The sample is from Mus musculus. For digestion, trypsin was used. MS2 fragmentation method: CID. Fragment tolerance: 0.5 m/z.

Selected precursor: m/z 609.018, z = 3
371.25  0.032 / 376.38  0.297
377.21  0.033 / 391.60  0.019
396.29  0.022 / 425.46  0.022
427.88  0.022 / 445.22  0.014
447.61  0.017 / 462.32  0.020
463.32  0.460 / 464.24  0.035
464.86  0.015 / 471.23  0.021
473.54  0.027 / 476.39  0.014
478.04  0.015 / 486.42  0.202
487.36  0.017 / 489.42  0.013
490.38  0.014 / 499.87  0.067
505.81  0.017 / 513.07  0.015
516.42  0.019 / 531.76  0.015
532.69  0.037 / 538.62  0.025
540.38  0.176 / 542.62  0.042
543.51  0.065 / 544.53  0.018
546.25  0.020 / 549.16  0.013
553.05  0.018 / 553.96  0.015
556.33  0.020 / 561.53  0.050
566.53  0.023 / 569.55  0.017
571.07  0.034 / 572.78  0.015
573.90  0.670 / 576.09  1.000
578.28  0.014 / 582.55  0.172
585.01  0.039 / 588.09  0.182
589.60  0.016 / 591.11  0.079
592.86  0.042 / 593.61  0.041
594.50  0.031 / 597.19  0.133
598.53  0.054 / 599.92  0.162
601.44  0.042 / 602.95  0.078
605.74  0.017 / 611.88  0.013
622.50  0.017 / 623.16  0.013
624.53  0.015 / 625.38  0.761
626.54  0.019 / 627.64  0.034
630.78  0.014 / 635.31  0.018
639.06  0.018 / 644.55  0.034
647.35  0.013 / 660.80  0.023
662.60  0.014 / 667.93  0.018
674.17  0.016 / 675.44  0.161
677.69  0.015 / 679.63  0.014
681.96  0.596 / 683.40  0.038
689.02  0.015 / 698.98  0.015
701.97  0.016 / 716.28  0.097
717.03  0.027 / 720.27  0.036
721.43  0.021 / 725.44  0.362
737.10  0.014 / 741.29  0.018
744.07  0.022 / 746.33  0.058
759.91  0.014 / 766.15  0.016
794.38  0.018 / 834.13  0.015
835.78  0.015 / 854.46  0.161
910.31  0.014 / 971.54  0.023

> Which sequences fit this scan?
(tmt)-C(cam)HVDLPQAVISK(tmt) - 0.99

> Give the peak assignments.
[(376.38, "y1"), (463.32, "y2"), (675.44, "y4"), (971.54, "y7"), (486.42, "y7^2"), (854.46, "b5"), (540.38, "b7^2"), (576.09, "b8^2"), (625.38, "b9^2"), (681.96, "b10^2"), (725.44, "b11^2"), (716.28, "b11-18^2"), (377.21, "y1 isotope"), (464.24, "y2 isotope")]

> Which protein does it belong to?
dCTP pyrophosphatase 1 (Dctpp1, Q9QY93), residues 110 to 121.

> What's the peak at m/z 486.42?
The signal at m/z 486.42 corresponds to y7^2, namely the last 7 residues (PQAVISK), charge 2+.

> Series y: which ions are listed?
y1, y2, y4 and y7.